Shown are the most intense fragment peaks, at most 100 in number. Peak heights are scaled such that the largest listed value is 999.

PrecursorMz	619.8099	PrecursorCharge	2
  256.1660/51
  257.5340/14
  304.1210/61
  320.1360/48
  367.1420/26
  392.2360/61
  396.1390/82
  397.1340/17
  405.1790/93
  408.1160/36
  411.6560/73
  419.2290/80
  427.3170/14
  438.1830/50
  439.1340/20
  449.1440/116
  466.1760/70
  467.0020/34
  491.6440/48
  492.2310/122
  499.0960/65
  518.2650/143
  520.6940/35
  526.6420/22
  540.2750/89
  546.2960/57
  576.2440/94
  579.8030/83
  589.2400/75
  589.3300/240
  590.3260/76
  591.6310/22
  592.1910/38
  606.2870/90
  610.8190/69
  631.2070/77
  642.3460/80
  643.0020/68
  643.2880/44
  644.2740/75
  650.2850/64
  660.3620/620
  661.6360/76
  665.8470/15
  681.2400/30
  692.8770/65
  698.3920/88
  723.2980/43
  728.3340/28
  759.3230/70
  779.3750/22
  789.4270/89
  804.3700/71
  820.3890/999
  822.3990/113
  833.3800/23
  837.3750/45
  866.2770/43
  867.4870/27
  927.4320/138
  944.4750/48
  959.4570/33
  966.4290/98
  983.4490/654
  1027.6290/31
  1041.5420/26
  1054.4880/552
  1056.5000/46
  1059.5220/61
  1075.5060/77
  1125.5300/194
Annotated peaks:
589.3300  y5
660.3620  y6
820.3890  y7
983.4490  y8
492.2310  y8²⁺
1054.4880  y9
1125.5300  y10
256.1660  b3
419.2290  b4
650.2850  b6
642.3460  y6-H2O
966.4290  y8-NH3
610.8190  precursor-H2O²⁺
Proposed peptide: LAAYC(+57.02)AALTER [0.99]
Mods: carbamidomethylation on C5
Monoisotopic mass: 1237.6125 Da
Share of listed intensity explained: 53%
Cleavages seen: 6 of 10
Measured neutral mass: 1237.605 Da
Order not shown by the fragments: A7-R11

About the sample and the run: Digest: trypsin. Analysis was carried out on timsTOF Pro.